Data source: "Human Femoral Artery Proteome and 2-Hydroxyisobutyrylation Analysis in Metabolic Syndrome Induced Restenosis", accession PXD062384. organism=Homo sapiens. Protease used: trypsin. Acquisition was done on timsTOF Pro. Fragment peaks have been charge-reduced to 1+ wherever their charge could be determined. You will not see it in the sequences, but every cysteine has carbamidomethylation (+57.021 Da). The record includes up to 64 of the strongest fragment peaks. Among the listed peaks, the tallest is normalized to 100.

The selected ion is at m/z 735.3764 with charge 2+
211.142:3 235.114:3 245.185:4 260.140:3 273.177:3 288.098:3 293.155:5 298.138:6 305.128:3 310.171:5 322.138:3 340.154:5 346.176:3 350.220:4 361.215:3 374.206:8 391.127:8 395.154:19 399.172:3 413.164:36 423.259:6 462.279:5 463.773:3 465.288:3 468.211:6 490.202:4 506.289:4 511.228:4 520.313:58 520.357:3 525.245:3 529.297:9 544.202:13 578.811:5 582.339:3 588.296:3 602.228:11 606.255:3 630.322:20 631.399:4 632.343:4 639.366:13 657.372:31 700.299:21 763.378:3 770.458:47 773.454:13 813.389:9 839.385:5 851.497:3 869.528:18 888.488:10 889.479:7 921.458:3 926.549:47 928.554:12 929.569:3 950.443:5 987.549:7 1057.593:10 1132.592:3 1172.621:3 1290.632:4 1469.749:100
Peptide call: (-17.03)-QVSDMGVIHPLYK
Estimated confidence: very strong
Elemental formula: C67H104N16O19S
Calculated monoisotopic mass: 1468.7384 Da
Mass error: -0.1 ppm
Matched intensity: 72%
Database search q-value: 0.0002
Source protein: Beta-sarcoglycan (SGCB, Q16585)
Species: Homo sapiens
Neutral mass: 1468.738 Da
Ion assignments: [(293.155, "y2-NH3"), (298.138, "b3"), (310.171, "y2"), (350.220, "int. VIH"), (374.206, "int. PLY"), (391.127, "int. SDMG"), (395.154, "b4-H2O"), (413.164, "b4"), (423.259, "y3"), (463.773, "y8²⁺"), (520.313, "y4"), (529.297, "y9²⁺"), (544.202, "b5"), (630.322, "y11²⁺"), (657.372, "y5"), (700.299, "b7"), (770.458, "y6"), (813.389, "b8"), (869.528, "y7"), (926.549, "y8"), (950.443, "b9"), (1057.593, "y9"), (1172.621, "y10"), (1469.749, "parent")]